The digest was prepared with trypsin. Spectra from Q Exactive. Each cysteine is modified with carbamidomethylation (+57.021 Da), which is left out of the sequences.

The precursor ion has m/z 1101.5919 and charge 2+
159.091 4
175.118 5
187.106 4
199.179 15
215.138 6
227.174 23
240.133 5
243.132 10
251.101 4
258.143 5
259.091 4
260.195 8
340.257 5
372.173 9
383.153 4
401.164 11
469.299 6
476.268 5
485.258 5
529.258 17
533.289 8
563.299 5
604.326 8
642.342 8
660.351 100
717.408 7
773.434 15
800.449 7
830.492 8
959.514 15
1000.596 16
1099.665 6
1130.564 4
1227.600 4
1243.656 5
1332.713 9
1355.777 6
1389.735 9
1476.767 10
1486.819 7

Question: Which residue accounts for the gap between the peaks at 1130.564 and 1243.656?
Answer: The match is leucine or isoleucine (L/I): gap 113.092, residue mass 113.084.

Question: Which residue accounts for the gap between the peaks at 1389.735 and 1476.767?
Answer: gap=87.032; residue=serine (S); residue mass=87.032

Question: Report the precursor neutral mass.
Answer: Evaluating 2 × (m/z − 1.00728) gives 2201.169 Da.

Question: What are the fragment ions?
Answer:
y2: 260.195
y4: 476.268
y5: 563.299
y6: 660.351
y7: 773.434
y8: 959.514
y11: 1332.713
y12: 1389.735
y13: 1476.767
b2: 227.174
b3: 340.257
b4: 469.299
b10: 1130.564
b11: 1243.656
y6-H2O: 642.342
a2: 199.179
internal IE-CO: 215.138
internal EK-H2O: 240.133
internal IE: 243.132
internal EK: 258.143
internal EE: 259.091
internal IEE: 372.173
internal PSSE: 401.164
internal IIEE: 485.258
internal PSSEK: 529.258
imm W: 159.091

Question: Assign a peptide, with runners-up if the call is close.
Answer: LIIEEQSGPYIWIPSSEKL [confident, 99%]

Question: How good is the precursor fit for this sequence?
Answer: Theoretical m/z = 1101.5883, thus error = +3.3 ppm.

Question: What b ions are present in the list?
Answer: b2, b3, b4, b10 and b11.

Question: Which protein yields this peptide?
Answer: Discs large MAGUK scaffold protein 3 (DLG3, A0A671UMS3), residues 869 to 887.